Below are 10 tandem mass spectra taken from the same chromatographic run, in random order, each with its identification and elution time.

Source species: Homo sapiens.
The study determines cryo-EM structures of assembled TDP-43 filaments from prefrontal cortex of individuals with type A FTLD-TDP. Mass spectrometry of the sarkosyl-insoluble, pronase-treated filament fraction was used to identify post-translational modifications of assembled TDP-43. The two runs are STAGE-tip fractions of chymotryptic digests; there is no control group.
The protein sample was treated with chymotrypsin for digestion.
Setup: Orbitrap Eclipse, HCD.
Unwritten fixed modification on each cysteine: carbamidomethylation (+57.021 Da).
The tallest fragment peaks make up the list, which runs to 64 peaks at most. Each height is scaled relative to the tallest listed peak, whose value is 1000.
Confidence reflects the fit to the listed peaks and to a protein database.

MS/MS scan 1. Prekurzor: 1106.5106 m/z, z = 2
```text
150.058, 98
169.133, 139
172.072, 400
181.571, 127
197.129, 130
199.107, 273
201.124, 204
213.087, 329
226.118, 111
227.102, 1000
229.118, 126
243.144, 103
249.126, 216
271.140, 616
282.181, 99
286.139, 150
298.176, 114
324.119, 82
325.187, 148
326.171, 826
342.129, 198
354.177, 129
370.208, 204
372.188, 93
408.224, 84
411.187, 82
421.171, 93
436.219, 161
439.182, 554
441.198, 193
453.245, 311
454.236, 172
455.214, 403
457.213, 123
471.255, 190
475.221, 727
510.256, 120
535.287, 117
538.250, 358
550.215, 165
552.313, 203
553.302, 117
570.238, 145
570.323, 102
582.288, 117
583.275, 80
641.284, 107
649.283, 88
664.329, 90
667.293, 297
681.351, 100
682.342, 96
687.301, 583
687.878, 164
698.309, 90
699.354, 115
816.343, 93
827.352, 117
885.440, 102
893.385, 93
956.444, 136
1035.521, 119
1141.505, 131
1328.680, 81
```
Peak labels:
150.058  y1
172.072  b2
243.144  a3
249.126  y2
271.140  b3
324.119  internal-EPD-H2O
326.171  internal-PVE
342.129  internal-EPD
370.208  b4
439.182  internal-EPDP
441.198  internal-DPVE
453.245  b5-H2O
455.214  internal-PVEE
457.213  y4-H2O
471.255  b5
475.221  y4
538.250  internal-PDPEV
552.313  b6-H2O
553.302  b6-NH3
570.323  b6
667.293  internal-PVEEPD
681.351  b7-H2O
682.342  b7-NH3
687.301  y6
816.343  y7
885.440  b8
1141.505  y10
Ranking: {"GNVVTVEWADPVEEPDPEVM": 0.99}
tR = 102.5 min

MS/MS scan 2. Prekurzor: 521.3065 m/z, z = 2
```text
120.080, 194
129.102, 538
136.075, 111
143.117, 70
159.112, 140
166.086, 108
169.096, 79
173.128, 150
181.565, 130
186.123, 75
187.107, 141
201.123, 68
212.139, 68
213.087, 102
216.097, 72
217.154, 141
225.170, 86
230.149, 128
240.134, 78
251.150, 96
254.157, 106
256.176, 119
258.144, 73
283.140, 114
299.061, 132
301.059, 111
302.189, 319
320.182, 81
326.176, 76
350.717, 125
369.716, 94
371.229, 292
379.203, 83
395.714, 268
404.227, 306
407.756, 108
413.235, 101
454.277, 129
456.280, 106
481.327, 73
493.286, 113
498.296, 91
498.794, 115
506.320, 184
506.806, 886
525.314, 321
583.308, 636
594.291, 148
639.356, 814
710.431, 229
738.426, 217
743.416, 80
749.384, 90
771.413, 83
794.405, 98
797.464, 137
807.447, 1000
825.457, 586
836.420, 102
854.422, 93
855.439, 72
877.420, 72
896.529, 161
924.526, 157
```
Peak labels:
217.154  y2
254.157  b5-H2O(2+)
256.176  b2
320.182  b6(2+)
369.716  b7(2+)
404.227  b8-H2O(2+)
413.235  b8(2+)
454.277  b4
525.314  b5
639.356  b6
710.431  a7
738.426  b7
797.464  a8
807.447  b8-H2O
825.457  b8
896.529  a9
924.526  b9
Ranking: {"RVPTANVSVV": 0.99}
tR = 44.0 min

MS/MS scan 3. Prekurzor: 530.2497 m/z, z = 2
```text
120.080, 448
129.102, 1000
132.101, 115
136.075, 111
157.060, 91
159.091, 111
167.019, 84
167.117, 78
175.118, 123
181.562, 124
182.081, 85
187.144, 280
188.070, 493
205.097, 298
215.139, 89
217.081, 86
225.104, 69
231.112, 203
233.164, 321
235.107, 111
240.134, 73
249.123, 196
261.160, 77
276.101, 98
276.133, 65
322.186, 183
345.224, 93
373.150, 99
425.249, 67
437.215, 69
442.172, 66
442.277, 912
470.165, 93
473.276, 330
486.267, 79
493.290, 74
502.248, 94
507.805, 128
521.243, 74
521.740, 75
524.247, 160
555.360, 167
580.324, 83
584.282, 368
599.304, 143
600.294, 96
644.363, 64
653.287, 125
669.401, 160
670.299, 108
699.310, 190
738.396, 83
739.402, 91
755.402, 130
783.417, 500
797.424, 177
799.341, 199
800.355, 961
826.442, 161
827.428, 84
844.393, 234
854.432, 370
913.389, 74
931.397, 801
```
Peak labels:
120.080  immonium F
322.186  y2
437.215  y3
521.243  parent-H2O(2+)
521.740  parent-NH3(2+)
584.282  y4
699.310  y5
800.355  y6
913.389  y7-H2O
931.397  y7
Ranking: {"KMTDFDRF": 0.99}
tR = 48.8 min

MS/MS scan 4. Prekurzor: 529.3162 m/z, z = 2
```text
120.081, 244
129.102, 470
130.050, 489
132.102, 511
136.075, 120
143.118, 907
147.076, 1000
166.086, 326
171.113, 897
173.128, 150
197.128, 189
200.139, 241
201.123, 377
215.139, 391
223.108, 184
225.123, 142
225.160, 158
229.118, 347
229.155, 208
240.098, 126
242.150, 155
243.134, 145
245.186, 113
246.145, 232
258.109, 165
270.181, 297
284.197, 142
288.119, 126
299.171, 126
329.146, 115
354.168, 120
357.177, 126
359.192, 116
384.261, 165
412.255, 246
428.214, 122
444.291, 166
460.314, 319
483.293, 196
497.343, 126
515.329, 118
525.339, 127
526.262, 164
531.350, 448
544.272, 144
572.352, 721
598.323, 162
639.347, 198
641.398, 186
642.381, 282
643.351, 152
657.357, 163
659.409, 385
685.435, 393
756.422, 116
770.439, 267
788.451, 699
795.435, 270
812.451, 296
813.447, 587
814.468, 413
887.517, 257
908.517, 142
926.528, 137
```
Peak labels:
132.102  y1
143.118  a2
171.113  b2
245.186  y2
270.181  b3
329.146  internal-EQA
357.177  internal-VEQ
428.214  internal-VEQA
460.314  y4
531.350  y5
598.323  b6
641.398  y6-H2O
642.381  y6-NH3
659.409  y6
770.439  y7-H2O
788.451  y7
795.435  b8-H2O
813.447  b8
887.517  y8
908.517  b9-H2O
926.528  b9
Ranking: {"GLVEQAKSLL": 0.99}
tR = 81.7 min

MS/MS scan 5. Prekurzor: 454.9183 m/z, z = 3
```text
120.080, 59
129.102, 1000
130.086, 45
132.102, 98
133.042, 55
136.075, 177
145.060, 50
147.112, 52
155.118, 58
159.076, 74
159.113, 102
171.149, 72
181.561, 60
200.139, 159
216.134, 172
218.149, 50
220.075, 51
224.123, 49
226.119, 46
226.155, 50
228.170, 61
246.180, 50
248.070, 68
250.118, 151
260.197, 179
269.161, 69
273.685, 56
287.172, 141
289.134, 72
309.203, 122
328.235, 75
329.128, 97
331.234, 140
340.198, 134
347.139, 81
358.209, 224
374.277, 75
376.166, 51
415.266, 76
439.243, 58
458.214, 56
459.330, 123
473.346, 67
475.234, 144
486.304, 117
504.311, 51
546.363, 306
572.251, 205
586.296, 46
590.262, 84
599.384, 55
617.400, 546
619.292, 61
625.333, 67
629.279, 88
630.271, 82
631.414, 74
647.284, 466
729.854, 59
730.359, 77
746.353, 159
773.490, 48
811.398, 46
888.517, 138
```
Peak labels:
132.102  y1
133.042  immonium C(cam)
159.076  internal-AS
200.139  internal-KA
216.134  internal-SK
220.075  internal-CS-CO
248.070  internal-CS
260.197  y2
269.161  internal-ASK-H2O
273.685  y5(2+)
287.172  internal-ASK
289.134  b2
309.203  y6(2+)
328.235  internal-KAK
329.128  internal-CSV-H2O
331.234  y3
347.139  internal-CSV
358.209  internal-ASKA
376.166  b3
415.266  internal-SKAK
459.330  y4
475.234  b4
546.363  y5
572.251  b5-H2O
590.262  b5
599.384  y6-H2O
617.400  y6
619.292  a6
629.279  b6-H2O
647.284  b6
746.353  b7
773.490  y8
888.517  y9
Ranking: {"KCSVN[Deamidated]GVASKAKL": 0.99}
tR = 23.0 min

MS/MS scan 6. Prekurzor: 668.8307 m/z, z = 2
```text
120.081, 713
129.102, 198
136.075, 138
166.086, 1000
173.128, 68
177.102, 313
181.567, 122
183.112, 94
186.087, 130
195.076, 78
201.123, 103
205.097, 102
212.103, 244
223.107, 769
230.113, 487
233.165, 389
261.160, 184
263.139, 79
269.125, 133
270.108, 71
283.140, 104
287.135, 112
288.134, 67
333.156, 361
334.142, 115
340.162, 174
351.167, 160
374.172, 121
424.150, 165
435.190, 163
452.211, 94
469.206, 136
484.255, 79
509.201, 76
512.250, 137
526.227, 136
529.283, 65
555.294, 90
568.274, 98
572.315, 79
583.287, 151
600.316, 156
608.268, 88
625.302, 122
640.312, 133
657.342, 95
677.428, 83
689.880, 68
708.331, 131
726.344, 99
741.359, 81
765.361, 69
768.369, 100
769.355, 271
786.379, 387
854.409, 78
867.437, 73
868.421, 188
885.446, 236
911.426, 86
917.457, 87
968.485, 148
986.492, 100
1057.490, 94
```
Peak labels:
120.081  immonium F
166.086  y1
173.128  internal-VT-CO
183.112  internal-VT-H2O
186.087  internal-NA
201.123  internal-VT
205.097  y2-H2O
212.103  internal-PN
223.107  y2
230.113  internal-TQ
233.165  a2
261.160  b2
269.125  internal-GPN
283.140  internal-PNA
287.135  internal-TQG
333.156  y3-H2O
334.142  y3-NH3
340.162  internal-GPNA
351.167  y3
435.190  y4-NH3
452.211  y4
469.206  internal-PNAGE
512.250  b5-NH3
529.283  b5
568.274  internal-PNAGEV
572.315  a6
583.287  b6-NH3
600.316  b6
640.312  b7-NH3
657.342  b7
768.369  b8-H2O
769.355  b8-NH3
786.379  b8
867.437  b9-H2O
868.421  b9-NH3
885.446  b9
968.485  b10-H2O
986.492  b10
Ranking: {"FLGPNAGEVTQGF": 0.99}
tR = 85.3 min

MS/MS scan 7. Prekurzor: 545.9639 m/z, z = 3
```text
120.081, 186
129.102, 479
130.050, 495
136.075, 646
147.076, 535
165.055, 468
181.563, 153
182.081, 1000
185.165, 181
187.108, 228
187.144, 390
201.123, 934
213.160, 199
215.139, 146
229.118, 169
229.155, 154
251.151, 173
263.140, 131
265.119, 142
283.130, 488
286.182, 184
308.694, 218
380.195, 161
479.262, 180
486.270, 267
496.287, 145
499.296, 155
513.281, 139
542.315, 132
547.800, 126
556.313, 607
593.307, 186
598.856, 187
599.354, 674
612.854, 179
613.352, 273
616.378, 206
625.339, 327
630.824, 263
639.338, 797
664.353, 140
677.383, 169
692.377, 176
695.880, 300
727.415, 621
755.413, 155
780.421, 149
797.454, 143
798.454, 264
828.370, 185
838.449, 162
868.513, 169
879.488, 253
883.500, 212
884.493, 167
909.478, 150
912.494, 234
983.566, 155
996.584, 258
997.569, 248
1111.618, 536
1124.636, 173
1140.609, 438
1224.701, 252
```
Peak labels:
130.050  y1-NH3
147.076  y1
187.144  a2
215.139  b2
229.118  y2-NH3
380.195  internal-EHL
479.262  y4-NH3
486.270  b4
496.287  y4
513.281  internal-RDLQ
599.354  b5
625.339  y5
630.824  b11-NH3(2+)
639.338  b11(2+)
695.880  b12(2+)
727.415  b6
798.454  b7
838.449  y7
909.478  y8
912.494  b8
1140.609  b10
Ranking: {"TIRDLQANVEHLVQ": 0.99}
tR = 77.5 min

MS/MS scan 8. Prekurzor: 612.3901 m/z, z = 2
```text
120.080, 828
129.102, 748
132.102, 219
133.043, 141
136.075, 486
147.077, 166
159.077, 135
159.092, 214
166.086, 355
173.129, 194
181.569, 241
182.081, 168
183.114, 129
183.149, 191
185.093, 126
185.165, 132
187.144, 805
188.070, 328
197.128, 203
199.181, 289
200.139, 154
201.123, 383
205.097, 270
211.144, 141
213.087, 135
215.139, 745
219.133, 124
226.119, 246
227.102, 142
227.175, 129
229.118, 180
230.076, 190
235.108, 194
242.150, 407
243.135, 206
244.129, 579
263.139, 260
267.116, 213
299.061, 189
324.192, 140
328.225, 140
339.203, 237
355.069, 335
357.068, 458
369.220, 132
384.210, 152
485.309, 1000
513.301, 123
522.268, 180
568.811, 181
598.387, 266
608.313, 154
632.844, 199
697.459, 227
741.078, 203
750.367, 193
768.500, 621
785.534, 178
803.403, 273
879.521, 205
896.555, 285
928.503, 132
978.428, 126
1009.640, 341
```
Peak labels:
129.102  y1-H2O
187.144  a2
197.128  b2-H2O
215.139  b2
328.225  b3
339.203  internal-LPQ
485.309  y4
598.387  y5
697.459  y6
768.500  y7
879.521  y8-NH3
896.555  y8
1009.640  y9
Ranking: {"TLLQAVLPQIK": 0.99}
tR = 101.6 min

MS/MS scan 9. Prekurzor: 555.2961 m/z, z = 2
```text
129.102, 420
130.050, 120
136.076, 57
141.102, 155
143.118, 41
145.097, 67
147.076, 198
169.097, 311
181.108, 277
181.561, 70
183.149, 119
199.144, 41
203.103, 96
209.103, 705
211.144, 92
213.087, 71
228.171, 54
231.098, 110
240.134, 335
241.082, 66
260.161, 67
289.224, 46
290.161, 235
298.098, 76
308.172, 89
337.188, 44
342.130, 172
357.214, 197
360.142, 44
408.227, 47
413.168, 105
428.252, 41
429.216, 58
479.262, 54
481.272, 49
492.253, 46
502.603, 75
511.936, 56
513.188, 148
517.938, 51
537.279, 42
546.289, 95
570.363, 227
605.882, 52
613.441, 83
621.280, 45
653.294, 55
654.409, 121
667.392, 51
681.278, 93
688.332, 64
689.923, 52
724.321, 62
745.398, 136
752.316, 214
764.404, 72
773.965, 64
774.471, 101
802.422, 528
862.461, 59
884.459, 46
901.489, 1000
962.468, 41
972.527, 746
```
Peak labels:
181.108  a2
209.103  b2
290.161  b3-H2O
308.172  b3
546.289  parent-H2O(2+)
745.398  y6
802.422  y7
884.459  y8-NH3
901.489  y8
972.527  y9
Ranking: {"HAVGPRPQTF": 0.99}
tR = 25.2 min

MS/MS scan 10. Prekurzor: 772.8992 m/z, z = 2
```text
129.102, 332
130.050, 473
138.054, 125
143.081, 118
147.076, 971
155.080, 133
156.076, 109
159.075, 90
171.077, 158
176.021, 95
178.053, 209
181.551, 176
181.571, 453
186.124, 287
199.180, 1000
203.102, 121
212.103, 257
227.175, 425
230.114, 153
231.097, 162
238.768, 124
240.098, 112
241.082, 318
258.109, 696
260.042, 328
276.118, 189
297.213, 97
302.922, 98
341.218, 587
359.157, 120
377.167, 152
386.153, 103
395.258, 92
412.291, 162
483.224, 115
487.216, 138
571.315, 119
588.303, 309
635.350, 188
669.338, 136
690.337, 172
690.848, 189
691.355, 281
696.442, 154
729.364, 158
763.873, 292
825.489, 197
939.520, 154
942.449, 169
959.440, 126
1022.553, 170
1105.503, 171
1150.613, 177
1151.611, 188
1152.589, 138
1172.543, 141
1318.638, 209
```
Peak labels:
130.050  y1-NH3
147.076  y1
199.180  a2
203.102  internal-TE-CO
212.103  internal-TQ-H2O
227.175  b2
230.114  internal-TQ
231.097  internal-TE
258.109  y2-H2O
276.118  y2
341.218  b3
359.157  y3-H2O
377.167  y3
487.216  y4-H2O
635.350  b11(2+)
690.848  b12-H2O(2+)
691.355  b12-NH3(2+)
696.442  b6
825.489  b7
939.520  b8
1022.553  b9-H2O
1105.503  y9
1150.613  b10-H2O
1151.611  b10-NH3
1318.638  y11
Ranking: {"LINVKQENTQTEQ": 0.99}
tR = 24.9 min